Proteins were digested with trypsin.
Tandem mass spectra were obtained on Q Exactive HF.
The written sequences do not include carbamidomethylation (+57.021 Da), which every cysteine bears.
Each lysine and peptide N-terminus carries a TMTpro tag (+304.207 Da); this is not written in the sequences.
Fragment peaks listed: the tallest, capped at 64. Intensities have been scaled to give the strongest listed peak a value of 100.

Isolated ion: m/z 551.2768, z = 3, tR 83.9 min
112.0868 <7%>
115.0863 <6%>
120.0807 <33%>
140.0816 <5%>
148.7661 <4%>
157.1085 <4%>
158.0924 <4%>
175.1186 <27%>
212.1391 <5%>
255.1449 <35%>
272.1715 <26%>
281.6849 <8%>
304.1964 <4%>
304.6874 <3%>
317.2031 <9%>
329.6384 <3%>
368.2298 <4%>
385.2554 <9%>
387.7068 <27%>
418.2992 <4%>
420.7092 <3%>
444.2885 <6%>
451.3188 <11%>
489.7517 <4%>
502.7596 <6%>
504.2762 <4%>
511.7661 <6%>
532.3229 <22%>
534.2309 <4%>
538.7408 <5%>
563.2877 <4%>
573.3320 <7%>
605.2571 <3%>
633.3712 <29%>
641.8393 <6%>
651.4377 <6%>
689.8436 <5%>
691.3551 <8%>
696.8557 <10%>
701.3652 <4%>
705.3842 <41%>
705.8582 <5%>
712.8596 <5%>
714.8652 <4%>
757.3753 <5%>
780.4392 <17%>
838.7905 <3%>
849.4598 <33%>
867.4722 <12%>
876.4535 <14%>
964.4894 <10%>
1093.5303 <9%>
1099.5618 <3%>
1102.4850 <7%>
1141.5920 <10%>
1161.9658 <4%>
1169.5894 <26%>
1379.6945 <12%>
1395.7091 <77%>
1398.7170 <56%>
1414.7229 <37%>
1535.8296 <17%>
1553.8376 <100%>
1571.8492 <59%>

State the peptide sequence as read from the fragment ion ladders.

The 3+ precursor at m/z 551.2768 corresponds to a neutral mass of 1650.809 Da.

From a start of water plus a proton (19.018), the y ions read from the C-terminal end:
y1 175.1186: +156.1008 = R
y2 272.1715: +97.0529 = P
y3 385.2554: +113.0839 = L/I
y4 532.3229: +147.0675 = F
y5 633.3712: +101.0483 = T
y6 780.4392: +147.0680 = F
What remains between the final y ion and the whole peptide (MH+)? 871.38 = residues not identified by this step

Sequence with mass gaps: [gap 871.38]FTFLPR. Each L may be isoleucine.

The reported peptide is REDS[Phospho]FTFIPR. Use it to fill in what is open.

871.38: [TMTpro]-REDS[Phospho], 871.376 by calculation
Whole peptide: calculated 1650.809 Da, measured 1650.809.

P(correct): 99%
Marked peaks:
mz,ion
175.1186,y1
272.1715,y2
385.2554,y3
532.3229,y4
633.3712,y5
780.4392,y6
705.3842,b3
157.1085,y1-H2O
158.0924,y1-NH3
255.1449,y2-NH3
368.2298,y3-NH3
849.4598,y7-H3PO4
964.4894,y8-H3PO4
1093.5303,y9-H3PO4
573.3320,b2-NH3
387.7068,b4-H3PO4 2+
1102.4850,b6-H2O
511.7661,b6-H3PO4 2+
1169.5894,b7-H3PO4
641.8393,b8-H3PO4 2+
112.0868,imm(R-NH3)
120.0807,imm(F)